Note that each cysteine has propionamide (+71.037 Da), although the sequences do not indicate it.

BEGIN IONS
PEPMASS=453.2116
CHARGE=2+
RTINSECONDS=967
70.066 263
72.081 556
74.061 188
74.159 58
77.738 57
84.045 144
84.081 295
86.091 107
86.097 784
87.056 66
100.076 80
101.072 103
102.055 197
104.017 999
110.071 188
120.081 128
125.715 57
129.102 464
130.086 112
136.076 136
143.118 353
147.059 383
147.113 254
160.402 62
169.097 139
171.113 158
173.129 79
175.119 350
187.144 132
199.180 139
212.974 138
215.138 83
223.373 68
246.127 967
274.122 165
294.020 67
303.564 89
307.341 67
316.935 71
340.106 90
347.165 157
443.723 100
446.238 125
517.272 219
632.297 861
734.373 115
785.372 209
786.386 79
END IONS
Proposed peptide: CVDAVGDR, near certain
PTMs: only the fixed ones
Theoretical neutral mass: 904.4073 Da
Mass error: +1.5 ppm
Cleavages seen: 5 of 7
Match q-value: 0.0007
From protein: Complement component C9 (C9, Q3MHN2)
Protein positions: 76-83
Precursor neutral mass: 904.409 Da
Marked peaks: a2 246.127 | y6 632.297 | Imm-V 72.081 | a1 147.059 | y1 175.119 | y5 517.272 | b2 274.122 | y3 347.165 | y4 446.238

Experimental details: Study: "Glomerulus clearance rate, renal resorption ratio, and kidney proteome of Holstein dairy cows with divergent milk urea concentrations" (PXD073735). Derived from Bos taurus. The sample: strain: German Holstein; material: kidney cortex and medulla; medium: total mixed ration, 15% crude protein. Cleavage enzyme: trypsin. Measured on Q Exactive HF.